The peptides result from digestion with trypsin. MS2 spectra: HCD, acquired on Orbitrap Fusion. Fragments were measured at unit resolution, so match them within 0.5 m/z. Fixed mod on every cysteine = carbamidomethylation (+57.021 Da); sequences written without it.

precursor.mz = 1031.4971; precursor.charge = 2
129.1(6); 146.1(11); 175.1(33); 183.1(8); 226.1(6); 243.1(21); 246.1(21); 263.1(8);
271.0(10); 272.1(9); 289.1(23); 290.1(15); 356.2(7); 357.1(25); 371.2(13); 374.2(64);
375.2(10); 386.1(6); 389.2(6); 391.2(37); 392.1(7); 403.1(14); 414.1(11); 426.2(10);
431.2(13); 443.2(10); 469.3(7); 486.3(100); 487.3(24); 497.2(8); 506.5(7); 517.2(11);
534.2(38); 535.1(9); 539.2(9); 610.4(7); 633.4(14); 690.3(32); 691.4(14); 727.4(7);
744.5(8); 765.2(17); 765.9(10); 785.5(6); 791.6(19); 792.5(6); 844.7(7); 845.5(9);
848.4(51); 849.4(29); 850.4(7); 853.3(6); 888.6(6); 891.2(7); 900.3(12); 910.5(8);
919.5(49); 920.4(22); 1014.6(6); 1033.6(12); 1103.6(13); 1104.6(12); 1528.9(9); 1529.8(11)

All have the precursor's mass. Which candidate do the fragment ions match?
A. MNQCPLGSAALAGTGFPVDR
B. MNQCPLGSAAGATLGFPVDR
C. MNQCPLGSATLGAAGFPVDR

Selected: A, MNQCPLGSAALAGTGFPVDR. Matches (b and y ions) = 19 for A, 16 for B and 15 for C.

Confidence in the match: 99%
Fragment annotation: 486.3 (y4) | 374.2 (b3) | 848.4 (y8) | 919.5 (y9) | 534.2 (b4) | 175.1 (y1) | 690.3 (y6) | 849.4 (y8+i) | 357.1 (b3-17) | 487.3 (y4+i) | 920.4 (y9+i) | 246.1 (b2) | 791.6 (y7) | 765.2 (y16(2+)) | 290.1 (y2) | 691.4 (y6+i) | 633.4 (y5) | 1103.6 (y11) | 371.2 (y3-18) | 517.2 (b4-17) | 375.2 (b3+i) | 535.1 (b4+i) | 1528.9 (y16) | 744.5 (b6) | 469.3 (y4-17) | 356.2 (b3-18) | 727.4 (b6-17) | 888.6 (b8) | 792.5 (y7+i) | 389.2 (y3) | 1014.6 (y10-18)